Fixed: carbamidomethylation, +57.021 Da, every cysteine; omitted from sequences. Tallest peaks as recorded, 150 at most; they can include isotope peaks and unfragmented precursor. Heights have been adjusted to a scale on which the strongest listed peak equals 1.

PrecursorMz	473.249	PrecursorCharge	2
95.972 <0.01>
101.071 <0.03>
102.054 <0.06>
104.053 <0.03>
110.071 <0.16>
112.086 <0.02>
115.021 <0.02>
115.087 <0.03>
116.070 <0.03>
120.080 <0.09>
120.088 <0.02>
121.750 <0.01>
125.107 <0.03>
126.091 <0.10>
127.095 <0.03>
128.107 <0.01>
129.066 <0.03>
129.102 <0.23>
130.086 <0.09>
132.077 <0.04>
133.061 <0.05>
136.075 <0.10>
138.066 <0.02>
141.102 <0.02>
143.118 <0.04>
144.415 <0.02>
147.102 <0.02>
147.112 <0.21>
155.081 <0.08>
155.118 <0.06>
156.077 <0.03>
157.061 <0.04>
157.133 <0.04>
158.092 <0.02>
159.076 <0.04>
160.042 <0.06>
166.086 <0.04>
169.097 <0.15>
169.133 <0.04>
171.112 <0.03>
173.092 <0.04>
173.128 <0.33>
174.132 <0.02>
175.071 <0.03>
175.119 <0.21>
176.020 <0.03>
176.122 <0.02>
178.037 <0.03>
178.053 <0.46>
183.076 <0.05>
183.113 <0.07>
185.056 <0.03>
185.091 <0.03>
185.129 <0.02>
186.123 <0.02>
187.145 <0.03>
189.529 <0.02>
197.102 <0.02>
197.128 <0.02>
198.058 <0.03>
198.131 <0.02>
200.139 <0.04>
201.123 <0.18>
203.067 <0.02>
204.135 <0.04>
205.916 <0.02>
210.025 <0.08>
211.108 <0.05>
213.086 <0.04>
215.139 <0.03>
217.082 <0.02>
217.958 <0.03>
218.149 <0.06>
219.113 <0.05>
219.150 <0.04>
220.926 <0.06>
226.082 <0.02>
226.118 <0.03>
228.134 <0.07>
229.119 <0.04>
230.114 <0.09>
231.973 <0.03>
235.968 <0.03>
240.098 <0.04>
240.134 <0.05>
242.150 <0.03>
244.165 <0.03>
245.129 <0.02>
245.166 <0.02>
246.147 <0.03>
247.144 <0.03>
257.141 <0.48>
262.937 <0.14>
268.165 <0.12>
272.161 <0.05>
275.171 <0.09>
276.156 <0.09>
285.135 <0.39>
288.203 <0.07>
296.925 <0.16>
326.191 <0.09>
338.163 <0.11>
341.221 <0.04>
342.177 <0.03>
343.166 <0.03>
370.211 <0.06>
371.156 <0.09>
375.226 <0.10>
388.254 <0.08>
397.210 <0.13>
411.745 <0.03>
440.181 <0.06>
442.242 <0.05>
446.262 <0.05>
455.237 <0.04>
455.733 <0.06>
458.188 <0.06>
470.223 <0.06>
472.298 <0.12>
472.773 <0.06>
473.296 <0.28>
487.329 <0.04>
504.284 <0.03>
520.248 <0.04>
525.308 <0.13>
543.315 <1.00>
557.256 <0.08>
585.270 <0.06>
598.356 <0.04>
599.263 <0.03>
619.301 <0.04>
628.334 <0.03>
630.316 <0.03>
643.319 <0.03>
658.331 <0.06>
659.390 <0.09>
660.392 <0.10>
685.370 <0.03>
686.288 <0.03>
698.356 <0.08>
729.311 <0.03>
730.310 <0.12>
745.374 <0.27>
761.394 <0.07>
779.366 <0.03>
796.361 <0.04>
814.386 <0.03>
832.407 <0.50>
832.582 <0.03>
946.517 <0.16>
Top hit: LSSDPAVEK (confidence 0.99)
Modifications: none; Chemical formula: C40H68N10O16; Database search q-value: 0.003; Order taken from the database: S3-D4
Interpreted peaks:
- imm E, 102.054
- y1-H2O, 129.102
- y1-NH3, 130.086
- y1, 147.112
- a2, 173.128
- a2 M+1, 174.132
- b2-H2O, 183.113
- b2, 201.123
- int. PAV, 268.165
- y5++, 272.161
- y2, 276.156
- int. SDPA, 371.156
- y3, 375.226
- int. PAVE, 397.210
- y4, 446.262
- y5-H2O, 525.308
- y5, 543.315
- y7, 745.374
- y8, 832.407

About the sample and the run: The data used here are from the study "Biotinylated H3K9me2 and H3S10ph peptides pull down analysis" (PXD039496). Origin (species): Mus musculus. Mouse spermatogonial stem cells were differentiated in vitro for 48 h by co-culture with testicular somatic cells, and lysates were used for pull-down with biotinylated histone H3 peptides. Unmodified H3, H3K9me2 and H3S10ph peptide baits (three replicates each) were compared to identify modification-specific binding proteins. Recorded for this sample: strain: EGFP-SSC cell line; material: spermatogonial stem cell lysate; treatment: H3S10ph peptide bait; time: 48 h differentiation co-culture; extract: biotin-streptavidin peptide pull-down, on-bead digest. Proteolysis: trypsin. What were the spectra measured on? Orbitrap Fusion Lumos. Multiply charged fragments may be listed at their singly charged m/z, since the data were charge-deconvoluted.